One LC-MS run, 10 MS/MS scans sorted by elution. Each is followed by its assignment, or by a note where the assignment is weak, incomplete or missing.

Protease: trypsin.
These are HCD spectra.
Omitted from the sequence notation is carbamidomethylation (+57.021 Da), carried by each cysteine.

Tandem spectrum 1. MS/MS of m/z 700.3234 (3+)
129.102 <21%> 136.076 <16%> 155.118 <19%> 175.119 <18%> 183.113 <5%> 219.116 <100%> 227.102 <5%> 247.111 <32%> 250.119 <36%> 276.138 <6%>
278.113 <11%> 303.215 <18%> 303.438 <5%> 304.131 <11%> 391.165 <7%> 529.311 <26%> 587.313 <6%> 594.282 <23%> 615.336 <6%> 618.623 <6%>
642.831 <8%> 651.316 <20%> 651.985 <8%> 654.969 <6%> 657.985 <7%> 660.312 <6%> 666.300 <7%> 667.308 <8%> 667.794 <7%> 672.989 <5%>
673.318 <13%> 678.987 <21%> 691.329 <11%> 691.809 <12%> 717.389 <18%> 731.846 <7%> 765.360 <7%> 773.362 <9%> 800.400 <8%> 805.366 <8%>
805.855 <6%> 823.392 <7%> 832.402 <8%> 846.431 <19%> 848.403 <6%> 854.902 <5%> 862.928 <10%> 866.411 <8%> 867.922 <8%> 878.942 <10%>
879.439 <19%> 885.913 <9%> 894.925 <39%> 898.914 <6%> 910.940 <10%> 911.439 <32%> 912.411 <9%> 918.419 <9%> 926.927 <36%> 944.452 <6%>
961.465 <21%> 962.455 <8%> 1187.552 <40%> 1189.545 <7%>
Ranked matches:
* M[Oxidation]VGSVM[Dioxidation]KMPEDESTPEKR, uncertain, 50%
* M[Oxidation]VGSVMKM[Dioxidation]PEDESTPEKR, uncertain, 40%
Measured neutral mass: 2097.948 Da
Labelled peaks, taking the likeliest candidate: 175.119 is y1, 183.113 is b2-CH4SO, 219.116 is a2, 227.102 is int. PE, 247.111 is b2, 276.138 is a3, 303.215 is y2, 304.131 is b3, 391.165 is b4, 529.311 is y4, 594.282 is y10^2, 678.987 is precursor-CH4SO^3, 717.389 is y6, 805.366 is y13^2, 846.431 is y7, 848.403 is b8-CH4SO, 854.902 is y14^2, 912.411 is b8, 918.419 is y16-NH3^2, 926.927 is y16^2, 961.465 is y8, 1187.552 is y10

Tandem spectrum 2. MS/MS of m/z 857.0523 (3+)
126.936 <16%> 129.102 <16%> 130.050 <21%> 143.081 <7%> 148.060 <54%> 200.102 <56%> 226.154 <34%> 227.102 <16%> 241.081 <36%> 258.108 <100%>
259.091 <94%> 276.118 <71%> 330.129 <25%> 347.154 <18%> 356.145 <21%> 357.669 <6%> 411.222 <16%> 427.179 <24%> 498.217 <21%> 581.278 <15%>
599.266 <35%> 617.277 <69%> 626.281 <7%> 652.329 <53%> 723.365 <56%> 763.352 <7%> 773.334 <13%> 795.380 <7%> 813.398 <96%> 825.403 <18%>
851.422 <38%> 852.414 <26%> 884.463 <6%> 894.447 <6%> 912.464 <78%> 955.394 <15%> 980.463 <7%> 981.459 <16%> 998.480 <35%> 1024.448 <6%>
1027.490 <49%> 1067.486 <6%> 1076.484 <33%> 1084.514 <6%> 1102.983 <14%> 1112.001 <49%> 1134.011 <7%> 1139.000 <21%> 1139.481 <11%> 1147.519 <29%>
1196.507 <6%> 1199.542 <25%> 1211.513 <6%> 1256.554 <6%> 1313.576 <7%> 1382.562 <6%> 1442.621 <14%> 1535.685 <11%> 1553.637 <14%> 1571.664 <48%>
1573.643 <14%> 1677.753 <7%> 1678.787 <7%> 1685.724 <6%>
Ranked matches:
* KEEETPVVN[Deamidated]GDGGEEPKPEEAAQE, secure, 99%
Theoretical neutral mass: 2568.1351 Da
Cleavages seen: 16 of 23
Measured neutral mass: 2568.135 Da
Residues the ladder does not order: K1-T5, P16-K17, P18-E20
Labelled peaks: 130.050 is y1-H2O, 143.081 is int. AA, 148.060 is y1, 200.102 is int. AQ, 226.154 is int. PK, 227.102 is int. EP, 258.108 is y2-H2O, 259.091 is y2-NH3, 276.118 is y2, 330.129 is y3-NH3, 347.154 is y3, 356.145 is int. EEP, 357.669 is b6^2, 411.222 is int. PVVN[Deamidated], 427.179 is int. PEEA, 498.217 is b4-H2O, 599.266 is b5-H2O, 617.277 is b5, 626.281 is int. PEEAAQ, 652.329 is int. PKPEEA, 773.334 is y7, 795.380 is b7-H2O, 813.398 is b7, 894.447 is b8-H2O, 912.464 is b8, 980.463 is y9-H2O, 981.459 is y9-NH3, 998.480 is y9, 1027.490 is b9, 1067.486 is b10-NH3, 1076.484 is b20^2, 1084.514 is b10, 1102.983 is b21-H2O^2, 1112.001 is b21^2, 1139.000 is b22-NH3^2, 1147.519 is b22^2, 1199.542 is b11, 1256.554 is b12, 1313.576 is b13, 1442.621 is b14, 1553.637 is b15-H2O, 1571.664 is b15

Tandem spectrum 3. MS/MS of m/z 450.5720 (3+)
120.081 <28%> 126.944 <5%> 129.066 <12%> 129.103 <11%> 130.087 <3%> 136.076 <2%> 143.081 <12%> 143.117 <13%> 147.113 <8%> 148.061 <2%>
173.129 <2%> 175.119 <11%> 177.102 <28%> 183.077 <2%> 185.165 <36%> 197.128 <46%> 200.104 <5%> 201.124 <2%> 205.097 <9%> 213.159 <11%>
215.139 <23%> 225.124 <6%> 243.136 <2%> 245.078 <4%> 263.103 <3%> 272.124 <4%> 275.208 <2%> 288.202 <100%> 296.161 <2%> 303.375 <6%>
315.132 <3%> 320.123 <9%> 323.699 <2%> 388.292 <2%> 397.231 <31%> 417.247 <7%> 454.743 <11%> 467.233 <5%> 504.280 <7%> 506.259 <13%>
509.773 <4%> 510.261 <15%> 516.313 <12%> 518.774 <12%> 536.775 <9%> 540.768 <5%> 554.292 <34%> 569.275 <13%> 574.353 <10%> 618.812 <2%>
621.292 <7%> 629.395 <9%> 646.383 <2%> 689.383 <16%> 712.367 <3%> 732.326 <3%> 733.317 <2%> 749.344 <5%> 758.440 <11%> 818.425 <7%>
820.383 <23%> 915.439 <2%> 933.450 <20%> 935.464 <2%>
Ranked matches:
* IVGFDEN[Deamidated]GELKK, secure, 99%
Theoretical neutral mass: 1348.6874 Da
Cleavages seen: 10 of 11
Measured neutral mass: 1348.694 Da
Residues the ladder does not order: G8-E9
Labelled peaks: 120.081 is imm F, 129.103 is y1-H2O, 130.087 is y1-NH3, 147.113 is y1, 185.165 is a2, 213.159 is b2, 275.208 is y2, 320.123 is int. GFD, 388.292 is y3, 417.247 is b4, 467.233 is y8^2, 540.768 is y9^2, 569.275 is y10^2, 574.353 is y5, 618.812 is y11^2, 689.383 is y6, 818.425 is y7, 915.439 is y8-H2O, 933.450 is y8

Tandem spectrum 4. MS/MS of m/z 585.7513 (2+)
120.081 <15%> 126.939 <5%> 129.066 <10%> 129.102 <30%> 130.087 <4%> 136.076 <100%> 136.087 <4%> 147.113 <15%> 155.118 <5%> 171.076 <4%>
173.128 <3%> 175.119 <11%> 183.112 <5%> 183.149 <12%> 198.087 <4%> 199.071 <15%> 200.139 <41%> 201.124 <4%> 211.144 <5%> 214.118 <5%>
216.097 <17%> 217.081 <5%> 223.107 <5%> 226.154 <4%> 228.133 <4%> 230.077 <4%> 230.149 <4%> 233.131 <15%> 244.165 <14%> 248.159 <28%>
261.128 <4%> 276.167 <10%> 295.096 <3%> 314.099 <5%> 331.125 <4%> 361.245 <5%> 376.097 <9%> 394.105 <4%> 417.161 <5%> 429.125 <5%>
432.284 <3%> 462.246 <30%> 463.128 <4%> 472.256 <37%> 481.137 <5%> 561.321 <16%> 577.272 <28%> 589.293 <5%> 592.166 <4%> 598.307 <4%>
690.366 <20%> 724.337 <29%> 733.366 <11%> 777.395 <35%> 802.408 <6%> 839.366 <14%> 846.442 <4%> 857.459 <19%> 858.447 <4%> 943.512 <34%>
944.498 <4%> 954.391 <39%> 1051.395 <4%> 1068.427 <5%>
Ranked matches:
* TNDDFDWTR picked at isotope +1, secure, 99%
Theoretical neutral mass: 1168.4785 Da
Cleavages seen: 8 of 8
Measured neutral mass: 1169.488 Da (M+1 peak)
Residues the ladder does not order: none
Labelled peaks: 120.081 is imm F, 175.119 is y1, 198.087 is b2-H2O, 199.071 is b2-NH3, 216.097 is b2, 276.167 is y2, 314.099 is b3-NH3, 331.125 is b3, 429.125 is b4-NH3, 462.246 is y3, 577.272 is y4, 724.337 is y5, 839.366 is y6, 954.391 is y7, 1068.427 is y8

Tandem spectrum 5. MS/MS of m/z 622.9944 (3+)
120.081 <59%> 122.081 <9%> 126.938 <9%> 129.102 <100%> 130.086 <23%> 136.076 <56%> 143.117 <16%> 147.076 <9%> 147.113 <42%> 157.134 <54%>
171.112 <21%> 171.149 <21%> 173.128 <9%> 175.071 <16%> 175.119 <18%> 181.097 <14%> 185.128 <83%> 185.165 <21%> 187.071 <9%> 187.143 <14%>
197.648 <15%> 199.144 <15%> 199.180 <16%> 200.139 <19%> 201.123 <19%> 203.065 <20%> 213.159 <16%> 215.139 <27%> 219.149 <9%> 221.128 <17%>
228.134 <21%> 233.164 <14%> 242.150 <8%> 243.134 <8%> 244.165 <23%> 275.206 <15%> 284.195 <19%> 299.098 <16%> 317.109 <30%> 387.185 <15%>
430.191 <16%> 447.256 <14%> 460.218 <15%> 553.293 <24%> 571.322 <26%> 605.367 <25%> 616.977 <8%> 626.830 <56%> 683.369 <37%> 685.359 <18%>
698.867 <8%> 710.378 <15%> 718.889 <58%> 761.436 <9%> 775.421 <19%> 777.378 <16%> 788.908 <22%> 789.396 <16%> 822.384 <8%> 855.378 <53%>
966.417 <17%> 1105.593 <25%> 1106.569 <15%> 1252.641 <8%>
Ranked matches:
* DSNLALFGSDTEKNVKK picked at isotope +1, secure, 99%
Theoretical neutral mass: 1864.9531 Da
Cleavages seen: 8 of 16
Measured neutral mass: 1865.961 Da (M+1 peak)
Residues the ladder does not order: D1-S2, G8-V15
Labelled peaks: 120.081 is imm F, 129.102 is y1-H2O, 130.086 is y1-NH3, 147.113 is y1, 175.071 is a2, 203.065 is b2, 275.206 is y2, 299.098 is b3-H2O, 317.109 is b3, 430.191 is b4, 553.293 is y10^2, 616.977 is precursor-NH3^3, 626.830 is y11^2, 683.369 is y12^2, 710.378 is y13-NH3^2, 718.889 is y13^2, 775.421 is y14^2, 1105.593 is y10, 1252.641 is y11

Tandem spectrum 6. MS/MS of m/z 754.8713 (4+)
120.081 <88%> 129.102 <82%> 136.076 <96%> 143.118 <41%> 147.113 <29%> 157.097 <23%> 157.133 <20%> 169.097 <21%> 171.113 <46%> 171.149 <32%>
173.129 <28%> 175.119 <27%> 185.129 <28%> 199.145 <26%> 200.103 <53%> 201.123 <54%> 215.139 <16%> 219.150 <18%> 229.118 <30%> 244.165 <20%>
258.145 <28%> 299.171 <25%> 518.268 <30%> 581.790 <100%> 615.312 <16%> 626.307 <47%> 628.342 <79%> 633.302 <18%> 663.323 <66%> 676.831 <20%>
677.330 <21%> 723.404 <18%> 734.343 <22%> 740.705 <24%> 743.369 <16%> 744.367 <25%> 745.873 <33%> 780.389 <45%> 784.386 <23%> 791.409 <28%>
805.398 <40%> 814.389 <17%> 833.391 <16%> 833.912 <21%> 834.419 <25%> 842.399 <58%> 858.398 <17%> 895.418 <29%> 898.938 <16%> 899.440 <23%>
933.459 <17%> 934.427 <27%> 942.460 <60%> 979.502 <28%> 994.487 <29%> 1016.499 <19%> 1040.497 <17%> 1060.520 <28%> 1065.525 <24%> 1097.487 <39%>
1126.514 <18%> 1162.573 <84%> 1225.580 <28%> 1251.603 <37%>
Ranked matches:
* VASDKNPGNTFSLGSTNVKYEATDAASNR picked at isotope +2, probable, 90%
Theoretical neutral mass: 3013.4377 Da
Cleavages seen: 13 of 28
Measured neutral mass: 3015.456 Da (M+2 peak)
Residues the ladder does not order: V1-A2, D4-N6, P7-F11, G14-V18, E21-A22, A25-N28
Labelled peaks: 120.081 is imm F, 136.076 is imm Y, 143.118 is a2, 171.113 is b2, 175.119 is y1, 258.145 is b3, 518.268 is y5, 615.312 is b6, 633.302 is y6, 734.343 is y7, 833.391 is y16-H2O^2, 842.399 is y16^2, 898.938 is y17^2, 899.440 is y17^2 M+1, 933.459 is y18-H2O^2, 934.427 is y9, 942.460 is y18^2, 1097.487 is y10, 1225.580 is y11

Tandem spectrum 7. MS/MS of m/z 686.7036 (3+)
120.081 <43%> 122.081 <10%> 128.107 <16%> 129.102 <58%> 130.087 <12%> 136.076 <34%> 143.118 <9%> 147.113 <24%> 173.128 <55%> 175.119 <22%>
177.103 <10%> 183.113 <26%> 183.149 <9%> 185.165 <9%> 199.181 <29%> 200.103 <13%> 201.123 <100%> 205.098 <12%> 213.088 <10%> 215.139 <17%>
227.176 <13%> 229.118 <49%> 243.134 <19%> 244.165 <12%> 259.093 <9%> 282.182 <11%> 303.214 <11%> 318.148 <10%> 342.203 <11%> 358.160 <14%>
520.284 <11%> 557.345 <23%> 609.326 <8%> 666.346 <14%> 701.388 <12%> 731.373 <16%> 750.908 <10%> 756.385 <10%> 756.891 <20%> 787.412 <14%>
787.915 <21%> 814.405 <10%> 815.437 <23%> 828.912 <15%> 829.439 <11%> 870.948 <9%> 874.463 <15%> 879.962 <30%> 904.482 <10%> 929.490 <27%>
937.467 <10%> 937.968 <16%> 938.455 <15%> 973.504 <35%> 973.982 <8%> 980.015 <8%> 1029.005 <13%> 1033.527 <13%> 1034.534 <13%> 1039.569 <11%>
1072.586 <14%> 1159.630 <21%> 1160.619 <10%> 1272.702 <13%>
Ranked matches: no peptide assigned
Measured neutral mass: 2057.089 Da

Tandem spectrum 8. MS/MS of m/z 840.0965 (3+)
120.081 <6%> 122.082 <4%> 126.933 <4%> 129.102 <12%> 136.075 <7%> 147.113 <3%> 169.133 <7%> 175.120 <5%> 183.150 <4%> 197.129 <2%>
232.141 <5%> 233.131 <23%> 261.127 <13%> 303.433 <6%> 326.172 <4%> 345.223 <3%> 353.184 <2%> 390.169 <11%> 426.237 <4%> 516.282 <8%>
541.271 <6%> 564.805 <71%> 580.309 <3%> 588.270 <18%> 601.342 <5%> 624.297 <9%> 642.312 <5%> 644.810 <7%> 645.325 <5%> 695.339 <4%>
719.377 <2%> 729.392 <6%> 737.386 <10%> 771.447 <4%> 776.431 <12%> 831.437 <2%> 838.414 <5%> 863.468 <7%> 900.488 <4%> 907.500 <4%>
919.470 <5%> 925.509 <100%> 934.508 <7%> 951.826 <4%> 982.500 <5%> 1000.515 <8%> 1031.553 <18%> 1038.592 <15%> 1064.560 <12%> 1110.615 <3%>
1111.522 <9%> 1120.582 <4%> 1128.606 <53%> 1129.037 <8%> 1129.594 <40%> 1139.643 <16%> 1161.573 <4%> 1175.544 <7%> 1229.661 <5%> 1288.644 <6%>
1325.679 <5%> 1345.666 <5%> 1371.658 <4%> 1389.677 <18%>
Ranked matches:
* M[Oxidation]LEGEESRLNITPPASPVFGASAK picked at isotope +1, probable, 90%
Theoretical neutral mass: 2516.2581 Da
Cleavages seen: 11 of 23
Measured neutral mass: 2517.268 Da (M+1 peak)
Residues the ladder does not order: M1-L2, G4-N10, P17-V18, F19-A23
Labelled peaks: 120.081 is imm F, 129.102 is y1-H2O, 147.113 is y1, 197.129 is b2-CH4SO, 233.131 is a2, 261.127 is b2, 326.172 is b3-CH4SO, 353.184 is int. PPAS, 390.169 is b3, 426.237 is int. NITP, 516.282 is y11^2, 564.805 is y12^2, 580.309 is y6, 588.270 is b10^2, 644.810 is b11^2, 695.339 is b12^2, 776.431 is y8, 863.468 is y9, 934.508 is y10, 1031.553 is y11, 1064.560 is y21^2, 1110.615 is y12-H2O, 1120.582 is y22-NH3^2, 1128.606 is y12, 1175.544 is b10, 1229.661 is y13, 1288.644 is b11, 1325.679 is b12-CH4SO, 1371.658 is b12-H2O, 1389.677 is b12

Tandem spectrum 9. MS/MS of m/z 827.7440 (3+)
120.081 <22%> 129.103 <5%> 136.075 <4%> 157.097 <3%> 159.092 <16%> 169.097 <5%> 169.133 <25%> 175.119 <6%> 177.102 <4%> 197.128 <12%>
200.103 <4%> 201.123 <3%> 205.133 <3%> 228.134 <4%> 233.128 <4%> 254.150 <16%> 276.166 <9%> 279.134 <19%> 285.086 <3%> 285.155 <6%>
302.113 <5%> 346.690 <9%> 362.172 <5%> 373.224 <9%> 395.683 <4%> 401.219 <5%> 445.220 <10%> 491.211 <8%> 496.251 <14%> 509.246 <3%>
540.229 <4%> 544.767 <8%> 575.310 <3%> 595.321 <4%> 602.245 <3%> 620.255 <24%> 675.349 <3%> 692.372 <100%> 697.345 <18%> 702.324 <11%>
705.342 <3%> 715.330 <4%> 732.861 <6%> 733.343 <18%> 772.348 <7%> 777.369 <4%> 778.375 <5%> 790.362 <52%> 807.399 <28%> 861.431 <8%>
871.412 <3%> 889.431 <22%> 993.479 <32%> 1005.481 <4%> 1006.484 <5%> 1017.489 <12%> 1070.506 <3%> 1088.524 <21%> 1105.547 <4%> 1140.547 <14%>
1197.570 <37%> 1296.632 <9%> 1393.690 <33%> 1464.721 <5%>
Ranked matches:
* AFE[Methyl]EELGVQAPVGFWDPVGYTR, uncertain, 45%
Measured neutral mass: 2480.210 Da
Labelled peaks: 120.081 is imm F, 129.103 is int. GV-CO, 136.075 is imm Y, 157.097 is int. GV, 159.092 is imm W, 169.097 is int. AP, 169.133 is int. PV-CO, 175.119 is y1, 197.128 is int. PV, 200.103 is int. QA, 228.134 is int. VQ, 254.150 is int. PVG, 276.166 is y2, 285.155 is int. GVQ, 302.113 is int. WD, 346.690 is y6^2, 362.172 is b3, 401.219 is int. PVGF, 491.211 is b4, 496.251 is y4, 595.321 is y5, 602.245 is b5-H2O, 620.255 is b5, 675.349 is y6-NH3, 692.372 is y6, 697.345 is y12^2, 702.324 is int. PVGFWD, 705.342 is a6, 715.330 is b6-H2O, 732.861 is y13^2, 733.343 is b6, 772.348 is b7-H2O, 790.362 is b7, 807.399 is y7, 861.431 is a8, 871.412 is b8-H2O, 889.431 is b8, 993.479 is y8, 1017.489 is b9, 1070.506 is b10-H2O, 1088.524 is b10, 1140.547 is y9, 1197.570 is y10, 1296.632 is y11, 1393.690 is y12, 1464.721 is y13

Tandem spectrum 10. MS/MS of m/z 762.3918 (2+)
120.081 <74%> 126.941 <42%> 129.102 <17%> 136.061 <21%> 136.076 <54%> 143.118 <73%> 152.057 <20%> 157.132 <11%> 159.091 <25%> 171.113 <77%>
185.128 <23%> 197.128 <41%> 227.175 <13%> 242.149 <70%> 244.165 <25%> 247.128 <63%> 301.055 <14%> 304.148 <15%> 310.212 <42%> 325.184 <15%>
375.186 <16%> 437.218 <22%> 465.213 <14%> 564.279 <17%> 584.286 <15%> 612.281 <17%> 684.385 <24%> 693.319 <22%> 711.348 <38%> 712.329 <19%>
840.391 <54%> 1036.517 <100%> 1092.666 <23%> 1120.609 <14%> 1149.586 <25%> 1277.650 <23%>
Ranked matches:
* FGPYFVEPVIAGLD, secure, 99%
Theoretical neutral mass: 1522.7708 Da
Cleavages seen: 8 of 13
Measured neutral mass: 1522.769 Da
Residues the ladder does not order: F1-Y4, P8-V9, L13-D14
Labelled peaks: 120.081 is imm F, 136.076 is imm Y, 143.118 is int. GL-CO, 157.132 is int. IA-CO, 171.113 is int. GL, 185.128 is int. IA, 197.128 is int. PV, 242.149 is int. IAG, 247.128 is y2, 304.148 is y3, 310.212 is int. PVI, 375.186 is y4, 437.218 is a4, 465.213 is b4, 584.286 is a5, 612.281 is b5, 684.385 is y7, 711.348 is b6, 840.391 is b7, 1036.517 is b9, 1149.586 is b10, 1277.650 is b12